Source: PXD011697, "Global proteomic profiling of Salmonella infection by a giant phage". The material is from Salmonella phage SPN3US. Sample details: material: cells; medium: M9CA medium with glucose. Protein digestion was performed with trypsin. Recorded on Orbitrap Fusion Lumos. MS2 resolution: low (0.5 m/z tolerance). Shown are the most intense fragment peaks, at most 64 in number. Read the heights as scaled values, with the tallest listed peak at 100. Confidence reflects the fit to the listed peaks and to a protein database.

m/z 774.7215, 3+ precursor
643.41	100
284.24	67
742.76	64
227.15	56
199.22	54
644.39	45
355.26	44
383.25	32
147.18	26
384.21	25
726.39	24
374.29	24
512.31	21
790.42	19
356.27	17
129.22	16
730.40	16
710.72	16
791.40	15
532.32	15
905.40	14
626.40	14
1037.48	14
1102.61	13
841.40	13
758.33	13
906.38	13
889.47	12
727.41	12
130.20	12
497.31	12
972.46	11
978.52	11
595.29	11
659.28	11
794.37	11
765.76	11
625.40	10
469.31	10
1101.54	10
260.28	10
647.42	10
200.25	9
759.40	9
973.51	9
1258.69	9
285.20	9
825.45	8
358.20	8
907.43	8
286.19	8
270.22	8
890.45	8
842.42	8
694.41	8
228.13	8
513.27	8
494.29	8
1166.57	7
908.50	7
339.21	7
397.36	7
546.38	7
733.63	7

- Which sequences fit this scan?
  IIGIDLGTTNSC[+57.0215]VAIM[+15.9949]DGTQAR, probability 99%

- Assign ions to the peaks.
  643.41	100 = n/a
284.24	67 = b3
742.76	64 = n/a
227.15	56 = b2
199.22	54 = a2
644.39	45 = n/a
355.26	44 = n/a
383.25	32 = n/a
147.18	26 = n/a
384.21	25 = n/a
726.39	24 = n/a
374.29	24 = y3
512.31	21 = b5
790.42	19 = n/a
356.27	17 = n/a
129.22	16 = n/a
730.40	16 = n/a
710.72	16 = n/a
791.40	15 = n/a
532.32	15 = y5
905.40	14 = n/a
626.40	14 = n/a
1037.48	14 = n/a
1102.61	13 = n/a
841.40	13 = n/a
758.33	13 = n/a
906.38	13 = n/a
889.47	12 = y8-H2O
727.41	12 = n/a
130.20	12 = n/a
497.31	12 = n/a
972.46	11 = n/a
978.52	11 = y9
595.29	11 = n/a
659.28	11 = n/a
794.37	11 = y7
765.76	11 = n/a
625.40	10 = b6
469.31	10 = n/a
1101.54	10 = n/a
260.28	10 = n/a
647.42	10 = y6
200.25	9 = n/a
759.40	9 = n/a
973.51	9 = n/a
1258.69	9 = n/a
285.20	9 = n/a
825.45	8 = n/a
358.20	8 = n/a
907.43	8 = y8
286.19	8 = n/a
270.22	8 = n/a
890.45	8 = n/a
842.42	8 = n/a
694.41	8 = n/a
228.13	8 = n/a
513.27	8 = b5 13C
494.29	8 = b5-H2O
1166.57	7 = n/a
908.50	7 = n/a
339.21	7 = n/a
397.36	7 = b4
546.38	7 = n/a
733.63	7 = n/a

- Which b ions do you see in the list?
  b2, b3, b4, b5 and b6.

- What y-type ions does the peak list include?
  y3, y5, y6, y7, y8 and y9.

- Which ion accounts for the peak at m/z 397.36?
  The m/z 397.36 peak is b4, meaning the first 4 residues (IIGI), charge 1+.